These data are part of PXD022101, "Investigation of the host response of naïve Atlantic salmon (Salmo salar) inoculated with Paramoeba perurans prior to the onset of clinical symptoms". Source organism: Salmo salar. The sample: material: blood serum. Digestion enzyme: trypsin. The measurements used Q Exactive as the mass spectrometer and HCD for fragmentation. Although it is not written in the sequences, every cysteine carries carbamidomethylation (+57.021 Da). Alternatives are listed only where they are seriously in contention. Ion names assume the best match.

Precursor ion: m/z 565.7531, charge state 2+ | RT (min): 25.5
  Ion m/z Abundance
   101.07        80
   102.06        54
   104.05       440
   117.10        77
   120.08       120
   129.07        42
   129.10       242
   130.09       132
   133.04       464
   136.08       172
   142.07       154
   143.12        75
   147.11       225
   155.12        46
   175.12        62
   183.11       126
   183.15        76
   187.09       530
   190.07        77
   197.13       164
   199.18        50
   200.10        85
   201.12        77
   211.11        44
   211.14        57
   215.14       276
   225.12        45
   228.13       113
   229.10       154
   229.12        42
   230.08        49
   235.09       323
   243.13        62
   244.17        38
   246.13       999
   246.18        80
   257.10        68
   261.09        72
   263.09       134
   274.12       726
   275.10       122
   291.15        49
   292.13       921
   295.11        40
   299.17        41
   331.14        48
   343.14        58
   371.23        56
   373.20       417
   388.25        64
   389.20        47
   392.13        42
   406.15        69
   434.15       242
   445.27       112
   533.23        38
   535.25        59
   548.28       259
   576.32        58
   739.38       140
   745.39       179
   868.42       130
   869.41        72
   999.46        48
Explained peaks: immonium Q at 101.07, immonium E at 102.06, immonium M at 104.05, y(1)-H2O at 129.10, y(1)-NH3 at 130.09, immonium Y at 136.08, y(1) at 147.11, a(2) at 235.09, y(2) at 246.18, b(2) at 263.09, internal-AQV at 299.17, internal-MAQ at 331.14, b(3) at 392.13, y(4) at 445.27, y(5) at 576.32, y(6) at 739.38, y(7) at 868.42, y(8) at 999.46
Possible sequences:
1. MMEYMAQVK (confident, 98%)
Molecular formula: C48H79N11O14S3
Calculated monoisotopic mass: 1129.4970 Da
Matched intensity: 25%
Bond coverage: 7 of 8
From protein: Apolipoprotein A-I (APOA1, B5XBH3)
Protein positions: 36-44
Peptide ends: one end was not made by the enzyme
Stretches of unproven order: A6-Q7